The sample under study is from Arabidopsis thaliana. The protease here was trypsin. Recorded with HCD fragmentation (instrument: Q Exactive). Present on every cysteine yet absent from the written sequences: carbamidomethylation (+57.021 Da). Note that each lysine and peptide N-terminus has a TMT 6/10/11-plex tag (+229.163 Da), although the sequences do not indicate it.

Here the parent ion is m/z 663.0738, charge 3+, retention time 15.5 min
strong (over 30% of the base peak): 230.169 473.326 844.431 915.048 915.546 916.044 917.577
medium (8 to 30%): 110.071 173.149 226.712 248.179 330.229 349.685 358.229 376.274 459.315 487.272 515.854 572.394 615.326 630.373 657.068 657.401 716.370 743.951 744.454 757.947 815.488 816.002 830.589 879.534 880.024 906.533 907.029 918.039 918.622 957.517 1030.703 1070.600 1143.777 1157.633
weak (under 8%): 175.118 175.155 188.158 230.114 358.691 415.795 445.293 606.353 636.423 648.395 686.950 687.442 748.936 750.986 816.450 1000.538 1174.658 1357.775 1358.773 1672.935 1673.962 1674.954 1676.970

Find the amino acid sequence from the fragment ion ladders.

The precursor m/z of 663.0738 at charge 3+ translates to a neutral mass of 1986.200 Da.

The y series goes from the C-terminus, and its starting value is water plus a proton (19.018):
y1 376.274: +357.256 = K(+229.16)
y2 473.326: +97.052 = P
y3 830.589: +357.263 = K(+229.16)
y5 1030.703: +200.114 = a gap consistent with L/I + S, or T + V
y6 1143.777: +113.074 = L/I
Between the last y ion and the whole peptide (MH+): 843.43 = a gap that this step does not resolve

Starting from a proton (1.007), the b series reads from the N-terminus:
b1 358.229: +357.222 = Q with the terminal +229.16
b2 487.272: +129.043 = E
b3 615.326: +128.054 = Q
b4 716.370: +101.044 = T
b5 844.431: +128.061 = Q
b6 957.517: +113.086 = L/I
b7 1070.600: +113.083 = L/I
b8 1157.633: +87.033 = S
Gap between the last b ion and the whole peptide (MH+, less water): 811.56 = a gap that this step does not resolve

This spectrum was matched to QEQTQILSKPK, which has a computed mass of 1986.208 Da. The steps do not tell L from I, so the letters chosen there are not shown by the ladders.

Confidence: secure
Peak annotations:
  376.274 y1 +K
  473.326 y2 +P
  830.589 y3 +K
  415.795 y3^2
  459.315 y4^2 +S
  1030.703 y5 +L
  515.854 y5^2
  1143.777 y6 +I
  572.394 y6^2
  636.423 y7^2 +Q
  686.950 y8^2 +T
  750.986 y9^2 +Q
  815.488 y10^2 +E
  358.229 b1 +Q
  487.272 b2 +E
  615.326 b3 +Q
  716.370 b4 +T
  844.431 b5 +Q
  957.517 b6 +I
  1070.600 b7 +L
  1157.633 b8 +S
  757.947 b9^2 +K
  748.936 b9-H2O^2
  330.229 a1
  816.450 a5
  657.068 prec-H2O^3
  657.401 prec-NH3^3
  230.114 internal-QT
  445.293 internal-SK
  230.169 cleaved tag
  687.442 y8^2 isotope
  816.002 y10^2 isotope